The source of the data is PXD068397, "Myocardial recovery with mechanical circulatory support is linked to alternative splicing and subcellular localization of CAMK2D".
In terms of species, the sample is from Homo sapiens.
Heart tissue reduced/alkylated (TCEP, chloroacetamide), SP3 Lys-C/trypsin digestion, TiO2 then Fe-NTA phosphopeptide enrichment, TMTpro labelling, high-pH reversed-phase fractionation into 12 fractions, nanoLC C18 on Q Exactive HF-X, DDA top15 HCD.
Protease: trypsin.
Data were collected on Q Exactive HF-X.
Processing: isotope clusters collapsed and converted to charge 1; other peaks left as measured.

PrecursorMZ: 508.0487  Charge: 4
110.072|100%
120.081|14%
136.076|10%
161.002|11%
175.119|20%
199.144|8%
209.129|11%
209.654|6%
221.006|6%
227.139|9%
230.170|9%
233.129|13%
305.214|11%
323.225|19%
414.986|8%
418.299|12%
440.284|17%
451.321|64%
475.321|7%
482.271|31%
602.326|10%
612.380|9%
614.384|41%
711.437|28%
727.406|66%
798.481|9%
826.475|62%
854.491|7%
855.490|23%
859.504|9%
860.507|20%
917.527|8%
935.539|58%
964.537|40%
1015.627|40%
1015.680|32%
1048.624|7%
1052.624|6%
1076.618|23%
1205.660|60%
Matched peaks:
| m/z | ion |
|---|---|
| 451.321 | y1 |
| 614.384 | y2 |
| 711.437 | y3 |
| 418.299 | b1 |
| 475.321 | b2 |
| 612.380 | b3 |
| 727.406 | b4 |
| 826.475 | b5 |
| 482.271 | b6^2+ |
| 1076.618 | b7 |
| 1205.660 | b8 |
| 798.481 | a5 |
| 1048.624 | a7 |
| 110.072 | immonium H |
| 136.076 | immonium Y |
| 305.214 | tag ion |
Top candidate: [TMTpro]-IGHN[Deamidated]VHLELPYK[TMTpro] (0.99)
Formula: C82[13C]14H151N19[15N]4O24; Monoisotopic mass: 2028.1653 Da; Intensity explained: 57%; Cleavages seen: 11 of 11